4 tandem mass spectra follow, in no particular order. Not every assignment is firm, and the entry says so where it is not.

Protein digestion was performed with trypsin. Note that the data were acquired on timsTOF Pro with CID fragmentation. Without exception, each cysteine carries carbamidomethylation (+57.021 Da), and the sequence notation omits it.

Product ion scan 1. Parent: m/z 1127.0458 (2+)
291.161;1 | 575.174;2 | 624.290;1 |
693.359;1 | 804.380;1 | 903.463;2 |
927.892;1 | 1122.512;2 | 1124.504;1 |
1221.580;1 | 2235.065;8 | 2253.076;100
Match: QGPTSVAYVEVNNNSM(diox)LNVGK
Est. probability: 35%
Could also be: anything else (65%)
Peak annotations: 624.290: b7-NH3, 693.359: y6, 804.380: b8, 903.463: b9, 1122.512: y10, 1221.580: y11, 2253.076: p

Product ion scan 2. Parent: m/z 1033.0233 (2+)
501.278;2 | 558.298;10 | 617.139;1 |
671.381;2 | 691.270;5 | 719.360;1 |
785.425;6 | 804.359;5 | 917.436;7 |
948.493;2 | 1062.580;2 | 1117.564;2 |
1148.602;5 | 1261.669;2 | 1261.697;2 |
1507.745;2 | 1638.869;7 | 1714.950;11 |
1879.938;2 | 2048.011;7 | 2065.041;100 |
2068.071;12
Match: M(diox)SAAASPRISRLEPYLDR
Est. probability: 35%
Could also be: anything else (65%)
Peak annotations: 804.359: b8, 917.436: b9, 1148.602: y9, 1261.697: y10, 2065.041: p

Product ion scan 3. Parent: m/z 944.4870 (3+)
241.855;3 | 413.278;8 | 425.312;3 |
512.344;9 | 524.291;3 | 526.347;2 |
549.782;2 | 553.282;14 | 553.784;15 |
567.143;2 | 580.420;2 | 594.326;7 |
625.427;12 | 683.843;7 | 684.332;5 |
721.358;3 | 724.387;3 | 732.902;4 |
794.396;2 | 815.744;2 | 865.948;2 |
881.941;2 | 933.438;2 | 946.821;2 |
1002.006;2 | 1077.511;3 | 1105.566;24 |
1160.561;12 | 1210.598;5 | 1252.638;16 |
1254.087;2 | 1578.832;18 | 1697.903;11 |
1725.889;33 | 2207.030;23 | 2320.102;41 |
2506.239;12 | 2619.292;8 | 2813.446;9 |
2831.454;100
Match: VLLSVLGNHQGAGFAN(deam)FPSQQAASAFAK
Est. probability: 75%
Could also be: VLLSVLGN(deam)HQGAGFANFPSQQAASAFAK (5%); anything else (20%)
Peak annotations for the first candidate: 413.278: b4, 512.344: b5, 553.282: y11++, 553.784: y11++ M+1, 594.326: y6, 625.427: b6, 684.332: y13++, 724.387: b15-NH3++, 732.902: b15++, 1105.566: y11, 1160.561: y23++, 1252.638: y12, 2207.030: y22, 2320.102: y23, 2506.239: y25, 2619.292: y26, 2831.454: p

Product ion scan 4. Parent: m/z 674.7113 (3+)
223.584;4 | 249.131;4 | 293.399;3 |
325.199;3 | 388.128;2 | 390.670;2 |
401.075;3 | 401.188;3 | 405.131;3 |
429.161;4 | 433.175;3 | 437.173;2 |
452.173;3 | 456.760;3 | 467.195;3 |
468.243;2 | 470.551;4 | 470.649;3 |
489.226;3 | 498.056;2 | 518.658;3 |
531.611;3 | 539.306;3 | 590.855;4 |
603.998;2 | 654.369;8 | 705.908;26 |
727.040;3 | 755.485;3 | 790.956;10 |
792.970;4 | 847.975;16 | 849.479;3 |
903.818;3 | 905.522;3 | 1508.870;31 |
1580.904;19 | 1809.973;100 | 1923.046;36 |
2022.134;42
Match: VLDNAVTQIRPLQQ(deam)QGIK
Est. probability: 20%
Could also be: VLDNAVTQIRPLQQQ(deam)GIK (20%); VLDNAVTQIRPLQ(deam)QQGIK (20%); VLDNAVTQ(deam)IRPLQQQGIK (15%); anything else (25%)
Peak annotations for the first candidate: 456.760: y8++, 468.243: internal PLQQ(deam), 603.998: y16+++, 705.908: y12++, 790.956: y14++, 847.975: y15++, 1580.904: y14, 1809.973: y16, 1923.046: y17, 2022.134: p